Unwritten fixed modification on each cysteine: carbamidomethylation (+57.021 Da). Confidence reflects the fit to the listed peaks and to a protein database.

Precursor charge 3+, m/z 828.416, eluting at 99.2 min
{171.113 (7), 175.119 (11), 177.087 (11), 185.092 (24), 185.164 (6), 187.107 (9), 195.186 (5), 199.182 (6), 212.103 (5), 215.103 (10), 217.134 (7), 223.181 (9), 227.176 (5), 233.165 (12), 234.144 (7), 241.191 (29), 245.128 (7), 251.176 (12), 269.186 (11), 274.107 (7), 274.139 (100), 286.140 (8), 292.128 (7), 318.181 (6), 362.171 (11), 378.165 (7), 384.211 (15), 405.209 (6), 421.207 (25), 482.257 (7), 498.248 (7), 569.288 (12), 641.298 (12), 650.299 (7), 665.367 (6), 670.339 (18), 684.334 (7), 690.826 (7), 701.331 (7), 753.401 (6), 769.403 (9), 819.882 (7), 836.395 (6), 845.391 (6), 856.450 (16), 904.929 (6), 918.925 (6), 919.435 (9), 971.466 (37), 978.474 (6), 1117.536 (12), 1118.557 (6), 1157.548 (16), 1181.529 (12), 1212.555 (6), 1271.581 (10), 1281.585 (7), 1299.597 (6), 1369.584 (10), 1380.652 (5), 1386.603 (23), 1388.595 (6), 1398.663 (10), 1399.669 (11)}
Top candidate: (+26)-KGHIYQGSEADSVFSGFLIFPSA
Est. probability: 25%
Observed mass: 2482.226 Da
Labelled peaks:
{171.113 (7) ?, 175.119 (11) ?, 177.087 (11) y2, 185.092 (24) ?, 185.164 (6) ?, 187.107 (9) ?, 195.186 (5) ?, 199.182 (6) ?, 212.103 (5) ?, 215.103 (10) ?, 217.134 (7) ?, 223.181 (9) ?, 227.176 (5) ?, 233.165 (12) ?, 234.144 (7) ?, 241.191 (29) ?, 245.128 (7) ?, 251.176 (12) ?, 269.186 (11) ?, 274.107 (7) ?, 274.139 (100) y3, 286.140 (8) ?, 292.128 (7) int(FSG), 318.181 (6) int(GFL), 362.171 (11) ?, 378.165 (7) ?, 384.211 (15) ?, 405.209 (6) int(IYQ), 421.207 (25) y4, 482.257 (7) ?, 498.248 (7) ?, 569.288 (12) ?, 641.298 (12) b12-H2O++, 650.299 (7) b12++, 665.367 (6) ?, 670.339 (18) ?, 684.334 (7) ?, 690.826 (7) b13-H2O++, 701.331 (7) ?, 753.401 (6) b6, 769.403 (9) ?, 819.882 (7) ?, 836.395 (6) b16-H2O++, 845.391 (6) b16++, 856.450 (16) ?, 904.929 (6) ?, 918.925 (6) b17++, 919.435 (9) ?, 971.466 (37) ?, 978.474 (6) ?, 1117.536 (12) ?, 1118.557 (6) ?, 1157.548 (16) ?, 1181.529 (12) ?, 1212.555 (6) b11, 1271.581 (10) ?, 1281.585 (7) b12-H2O, 1299.597 (6) b12, 1369.584 (10) ?, 1380.652 (5) b13-H2O, 1386.603 (23) ?, 1388.595 (6) ?, 1398.663 (10) b13, 1399.669 (11) b13 isotope}

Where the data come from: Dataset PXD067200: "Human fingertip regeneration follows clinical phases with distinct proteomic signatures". The sample was taken from Homo sapiens. The protease used was trypsin. Mass spectrometer: Q Exactive HF.